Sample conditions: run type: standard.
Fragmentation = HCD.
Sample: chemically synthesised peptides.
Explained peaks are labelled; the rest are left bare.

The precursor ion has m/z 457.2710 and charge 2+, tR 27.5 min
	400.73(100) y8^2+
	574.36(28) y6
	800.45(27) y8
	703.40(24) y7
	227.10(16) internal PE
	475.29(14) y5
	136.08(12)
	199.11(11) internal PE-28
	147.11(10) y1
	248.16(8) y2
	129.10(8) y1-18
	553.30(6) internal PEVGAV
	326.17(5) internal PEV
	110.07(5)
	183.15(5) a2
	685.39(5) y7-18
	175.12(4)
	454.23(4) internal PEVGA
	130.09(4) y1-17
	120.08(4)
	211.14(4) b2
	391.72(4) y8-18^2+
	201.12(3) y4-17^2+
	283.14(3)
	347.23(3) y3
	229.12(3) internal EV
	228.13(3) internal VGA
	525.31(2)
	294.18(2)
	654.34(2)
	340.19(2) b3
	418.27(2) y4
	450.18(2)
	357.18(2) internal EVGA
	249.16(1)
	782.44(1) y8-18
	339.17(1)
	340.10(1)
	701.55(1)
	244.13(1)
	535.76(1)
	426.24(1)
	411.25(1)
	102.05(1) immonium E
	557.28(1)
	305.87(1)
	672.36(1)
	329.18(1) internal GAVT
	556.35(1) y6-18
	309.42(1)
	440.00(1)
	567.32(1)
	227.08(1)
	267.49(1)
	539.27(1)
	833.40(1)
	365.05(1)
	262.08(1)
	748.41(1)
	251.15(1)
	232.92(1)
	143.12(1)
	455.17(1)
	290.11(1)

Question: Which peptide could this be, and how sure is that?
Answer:
- IPEVGAVTK - 99%

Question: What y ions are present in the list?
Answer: y1, y2, y3, y4, y5, y6, y7 and y8.

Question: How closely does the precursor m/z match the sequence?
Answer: Compared with the calculated m/z (457.2713), the error amounts to -0.6 ppm.